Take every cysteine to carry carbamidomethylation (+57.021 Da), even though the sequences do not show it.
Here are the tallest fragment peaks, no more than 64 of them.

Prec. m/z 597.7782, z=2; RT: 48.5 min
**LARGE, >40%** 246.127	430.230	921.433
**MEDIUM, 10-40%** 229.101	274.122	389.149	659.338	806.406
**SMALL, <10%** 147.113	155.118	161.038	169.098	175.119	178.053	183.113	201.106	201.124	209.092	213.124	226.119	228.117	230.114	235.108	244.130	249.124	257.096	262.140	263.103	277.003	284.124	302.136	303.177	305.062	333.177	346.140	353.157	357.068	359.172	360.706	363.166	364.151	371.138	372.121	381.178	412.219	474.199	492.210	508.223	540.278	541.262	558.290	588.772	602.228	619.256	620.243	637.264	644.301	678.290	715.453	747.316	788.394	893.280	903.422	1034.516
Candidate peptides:
#1 CLDFTQPADK [99%]
PTMs: only the fixed ones
Calculated monoisotopic mass: 1193.5387 Da
Error: +2.7 ppm
Species: Mus musculus
Measured neutral mass: 1193.542 Da
Peptide ends: one end was not made by the enzyme
Order not fixed by the main ion series: none
Assignments:
147.113: y1
262.140: y2
333.177: y3
430.230: y4
558.290: y5
659.338: y6
806.406: y7
921.433: y8
1034.516: y9
274.122: b2
389.149: b3
637.264: b5
244.130: y2-H2O
412.219: y4-H2O
540.278: y5-H2O
541.262: y5-NH3
788.394: y7-H2O
903.422: y8-H2O
371.138: b3-H2O
619.256: b5-H2O
747.316: b6-H2O
246.127: a2
588.772: parent-H2O++
169.098: int. PA
226.119: int. QP
230.114: int. TQ
235.108: int. DF-CO
249.124: int. FT
263.103: int. DF
284.124: int. PAD
346.140: int. DFT-H2O
364.151: int. DFT
492.210: int. DFTQ

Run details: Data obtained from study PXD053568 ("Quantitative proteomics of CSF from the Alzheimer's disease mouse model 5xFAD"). Derived from Mus musculus. 5 µL CSF digested with LysC/trypsin in ammonium bicarbonate with deoxycholate, reduced and alkylated, STAGE-tip C18 desalting; EASY-nLC 1000, 120 min gradient, Q Exactive HF, DDA and DIA; label-free quantification. Experimental condition: material: cerebrospinal fluid. Digestion enzyme: trypsin. Spectra were recorded on Q Exactive HF using HCD fragmentation.